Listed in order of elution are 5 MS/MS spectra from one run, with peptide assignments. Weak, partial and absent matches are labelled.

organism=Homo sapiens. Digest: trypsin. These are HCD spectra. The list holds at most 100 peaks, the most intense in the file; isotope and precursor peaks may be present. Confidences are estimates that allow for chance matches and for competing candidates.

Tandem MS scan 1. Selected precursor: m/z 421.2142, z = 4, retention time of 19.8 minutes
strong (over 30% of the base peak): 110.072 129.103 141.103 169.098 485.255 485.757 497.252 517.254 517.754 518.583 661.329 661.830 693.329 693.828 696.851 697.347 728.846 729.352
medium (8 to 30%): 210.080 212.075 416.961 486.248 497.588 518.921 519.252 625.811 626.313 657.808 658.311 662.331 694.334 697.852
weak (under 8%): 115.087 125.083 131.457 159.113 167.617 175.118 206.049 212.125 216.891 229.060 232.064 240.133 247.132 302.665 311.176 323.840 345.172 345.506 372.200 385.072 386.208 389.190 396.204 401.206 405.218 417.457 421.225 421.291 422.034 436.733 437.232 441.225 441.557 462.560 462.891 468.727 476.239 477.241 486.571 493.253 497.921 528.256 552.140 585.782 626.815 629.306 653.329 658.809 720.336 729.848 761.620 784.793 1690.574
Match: KPAAGSHPSRWAGM(ox)GR
P(correct): 0.99
Elemental formula: C71H112N26O20S; Monoisotopic mass: 1680.8267 Da; Matched intensity: 70%
Peak identities: 175.118 y1, 468.727 y8²⁺, 517.254 y9²⁺, 345.172 y9³⁺, 585.782 y10²⁺, 629.306 y11²⁺, 657.808 y12²⁺, 693.329 y13²⁺, 462.560 y13³⁺, 728.846 y14²⁺, 518.583 y15³⁺, 389.190 y15⁴⁺, 372.200 y4-CH4SO, 485.255 y9-CH4SO²⁺, 625.811 y12-CH4SO²⁺, 661.329 y13-CH4SO²⁺, 696.851 y14-CH4SO²⁺, 720.336 y14-NH3²⁺, 416.961 precursor-NH3⁴⁺, 240.133 internal-PAA, 110.072 imm(H), 345.506 y9³⁺ 13C, 462.891 y13³⁺ 13C, 485.757 y9-CH4SO²⁺ 13C, 517.754 y9²⁺ 13C, 518.921 y15³⁺ 13C, 519.252 y15³⁺ 13C2, 626.313 y12-CH4SO²⁺ 13C, 626.815 y12-CH4SO²⁺ 13C2, 658.311 y12²⁺ 13C, 658.809 y12²⁺ 13C2, 661.830 y13-CH4SO²⁺ 13C, 662.331 y13-CH4SO²⁺ 13C2, 693.828 y13²⁺ 13C, 694.334 y13²⁺ 13C2, 697.347 y14-CH4SO²⁺ 13C, 697.852 y14-CH4SO²⁺ 13C2, 729.352 y14²⁺ 13C, 729.848 y14²⁺ 13C2

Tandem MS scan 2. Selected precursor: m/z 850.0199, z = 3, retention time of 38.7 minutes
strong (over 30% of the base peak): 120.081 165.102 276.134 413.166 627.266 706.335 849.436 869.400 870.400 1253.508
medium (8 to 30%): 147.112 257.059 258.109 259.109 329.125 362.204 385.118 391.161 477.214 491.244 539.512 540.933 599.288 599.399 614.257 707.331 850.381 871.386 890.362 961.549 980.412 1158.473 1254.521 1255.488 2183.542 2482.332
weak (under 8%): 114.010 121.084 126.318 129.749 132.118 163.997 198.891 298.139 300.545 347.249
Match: FQNSPAEDFQEPC(cam)Q(deam)YSQESQK
P(correct): 0.45
Other contenders: FQN(deam)SPAEDFQEPC(cam)QYSQESQK (prob. 0.40)
Peak identities (best match): 147.112 y1, 362.204 y3, 491.244 y4, 706.335 y6, 869.400 y7, 1158.473 y9, 276.134 b2, 477.214 b4, 259.109 b2-NH3, 258.109 internal-QE, 298.139 internal-PAE, 391.161 internal-DFQ, 413.166 internal-PAED, 120.081 imm(F), 121.084 imm(F) 13C, 870.400 y7 13C

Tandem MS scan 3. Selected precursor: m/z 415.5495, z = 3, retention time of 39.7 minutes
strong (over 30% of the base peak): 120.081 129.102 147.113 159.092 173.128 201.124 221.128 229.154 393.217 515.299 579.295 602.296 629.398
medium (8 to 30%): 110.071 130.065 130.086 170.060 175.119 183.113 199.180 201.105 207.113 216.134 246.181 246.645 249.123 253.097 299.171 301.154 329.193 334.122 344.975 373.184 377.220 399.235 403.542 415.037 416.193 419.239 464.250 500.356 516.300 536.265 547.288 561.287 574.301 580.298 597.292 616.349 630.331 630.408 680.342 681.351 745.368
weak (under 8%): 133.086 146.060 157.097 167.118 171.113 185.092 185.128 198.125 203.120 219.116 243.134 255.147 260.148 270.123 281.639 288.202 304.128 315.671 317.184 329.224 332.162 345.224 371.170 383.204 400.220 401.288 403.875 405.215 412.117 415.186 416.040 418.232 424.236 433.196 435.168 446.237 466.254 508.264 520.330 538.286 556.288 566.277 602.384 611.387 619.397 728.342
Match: SKTFTTWM(ox)VK
P(correct): 0.99
Elemental formula: C57H89N13O16S; Monoisotopic mass: 1243.6271 Da; Matched intensity: 40%
Peak identities: 147.113 y1, 246.181 y2, 393.217 y3, 579.295 y4, 680.342 y5, 216.134 b2, 317.184 b3, 464.250 b4, 129.102 y1-H2O, 130.086 y1-NH3, 229.154 y2-NH3, 515.299 y4-CH4SO, 561.287 y4-H2O, 281.639 y4-NH3²⁺, 616.349 y5-CH4SO, 332.162 y5-NH3²⁺, 198.125 b2-H2O, 299.171 b3-H2O, 446.237 b4-H2O, 547.288 b5-H2O, 377.220 internal-KTF, 435.168 internal-TWM(ox), 120.081 imm(F), 516.300 y4-CH4SO 13C, 580.298 y4 13C, 681.351 y5 13C

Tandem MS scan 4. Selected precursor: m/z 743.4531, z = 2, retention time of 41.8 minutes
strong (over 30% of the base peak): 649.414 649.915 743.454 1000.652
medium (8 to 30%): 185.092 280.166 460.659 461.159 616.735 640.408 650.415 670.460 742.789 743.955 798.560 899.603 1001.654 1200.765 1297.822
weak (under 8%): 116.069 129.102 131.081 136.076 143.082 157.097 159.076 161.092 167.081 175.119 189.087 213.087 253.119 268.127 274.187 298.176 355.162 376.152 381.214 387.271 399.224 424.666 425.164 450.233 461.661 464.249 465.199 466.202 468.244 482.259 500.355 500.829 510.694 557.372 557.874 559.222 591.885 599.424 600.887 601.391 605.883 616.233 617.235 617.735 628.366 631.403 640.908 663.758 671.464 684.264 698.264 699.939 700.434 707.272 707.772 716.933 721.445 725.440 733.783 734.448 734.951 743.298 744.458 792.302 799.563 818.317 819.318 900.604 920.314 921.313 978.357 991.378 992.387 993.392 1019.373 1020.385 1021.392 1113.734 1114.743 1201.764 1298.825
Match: STPSLTTKAVLLVR
P(correct): 0.99
Elemental formula: C66H120N18O20; Monoisotopic mass: 1484.8926 Da; Matched intensity: 74%
Peak identities: 175.119 y1, 274.187 y2, 387.271 y3, 500.355 y4, 599.424 y5, 670.460 y6, 798.560 y7, 899.603 y8, 1000.652 y9, 500.829 y9²⁺, 1113.734 y10, 557.372 y10²⁺, 1200.765 y11, 600.887 y11²⁺, 1297.822 y12, 649.414 y12²⁺, 699.939 y13²⁺, 189.087 b2, 591.885 y11-H2O²⁺, 640.408 y12-H2O²⁺, 268.127 b3-H2O, 355.162 b4-H2O, 468.244 b5-H2O, 161.092 a2, 734.448 precursor-H2O²⁺, 743.454 precursor²⁺, 157.097 internal-PS-CO, 167.081 internal-PS-H2O, 185.092 internal-PS, 280.166 internal-PSL-H2O, 298.176 internal-PSL, 399.224 internal-TPSL, 628.366 internal-PSLTTK, 557.874 y10²⁺ 13C, 601.391 y11²⁺ 13C, 640.908 y12-H2O²⁺ 13C, 649.915 y12²⁺ 13C, 650.415 y12²⁺ 13C2, 671.464 y6 13C, 700.434 y13²⁺ 13C, 734.951 precursor-H2O²⁺ 13C, 743.955 precursor²⁺ 13C, 744.458 precursor²⁺ 13C2, 799.563 y7 13C, 900.604 y8 13C, 1001.654 y9 13C, 1114.743 y10 13C, 1201.764 y11 13C, 1298.825 y12 13C

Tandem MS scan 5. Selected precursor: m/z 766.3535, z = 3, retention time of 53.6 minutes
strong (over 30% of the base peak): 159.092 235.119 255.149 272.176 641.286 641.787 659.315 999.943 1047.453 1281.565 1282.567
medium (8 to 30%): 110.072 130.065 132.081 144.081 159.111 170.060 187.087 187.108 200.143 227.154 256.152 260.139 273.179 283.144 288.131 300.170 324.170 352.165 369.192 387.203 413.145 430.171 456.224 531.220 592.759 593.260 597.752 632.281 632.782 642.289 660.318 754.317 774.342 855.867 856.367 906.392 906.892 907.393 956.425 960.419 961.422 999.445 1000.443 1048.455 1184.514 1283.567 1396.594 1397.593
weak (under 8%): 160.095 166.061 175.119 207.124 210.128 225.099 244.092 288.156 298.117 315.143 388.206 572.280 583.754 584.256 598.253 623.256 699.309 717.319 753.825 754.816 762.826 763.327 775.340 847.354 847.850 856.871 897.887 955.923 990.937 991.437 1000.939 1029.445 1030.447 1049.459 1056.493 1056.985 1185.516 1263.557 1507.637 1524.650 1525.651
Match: WLSVTWQDPHSWN(deam)SSFYR
P(correct): 0.99
Elemental formula: C108H141N27O30; Monoisotopic mass: 2296.0338 Da; Matched intensity: 79%
Peak identities: 175.119 y1, 572.280 y4, 659.315 y5, 774.342 y6, 960.419 y7, 1047.453 y8, 1184.514 y9, 592.759 y9²⁺, 1281.565 y10, 641.286 y10²⁺, 1396.594 y11, 1524.650 y12, 762.826 y12²⁺, 855.867 y13²⁺, 906.392 y14²⁺, 955.923 y15²⁺, 999.445 y16²⁺, 300.170 b2, 387.203 b3, 1029.445 y8-H2O, 583.754 y9-H2O²⁺, 1263.557 y10-H2O, 632.281 y10-H2O²⁺, 753.825 y12-H2O²⁺, 754.317 y12-NH3²⁺, 847.354 y13-NH3²⁺, 990.937 y16-NH3²⁺, 369.192 b3-H2O, 272.176 a2, 159.111 internal-SV-CO, 187.108 internal-SV, 207.124 internal-PH-CO, 225.099 internal-HS, 235.119 internal-PH, 244.092 internal-QD, 288.156 internal-SVT, 315.143 internal-WQ, 430.171 internal-WQD, 531.220 internal-TWQD, 623.256 internal-PHSWN(deam), 110.072 imm(H), 159.092 imm(W), 160.095 imm(W) 13C, 273.179 a2 13C, 388.206 b3 13C, 584.256 y9-H2O²⁺ 13C, 593.260 y9²⁺ 13C, 632.782 y10-H2O²⁺ 13C, 641.787 y10²⁺ 13C, 642.289 y10²⁺ 13C2, 660.318 y5 13C, 754.816 y12-NH3²⁺ 13C, 763.327 y12²⁺ 13C, 775.340 y6 13C, 847.850 y13-NH3²⁺ 13C, 856.367 y13²⁺ 13C, 856.871 y13²⁺ 13C2, 906.892 y14²⁺ 13C, 907.393 y14²⁺ 13C2, 956.425 y15²⁺ 13C, 961.422 y7 13C, 991.437 y16-NH3²⁺ 13C, 999.943 y16²⁺ 13C, 1000.443 y16²⁺ 13C2, 1000.939 y16²⁺ 13C3, 1030.447 y8-H2O 13C, 1048.455 y8 13C, 1049.459 y8 13C2, 1185.516 y9 13C, 1282.567 y10 13C, 1283.567 y10 13C2, 1397.593 y11 13C, 1525.651 y12 13C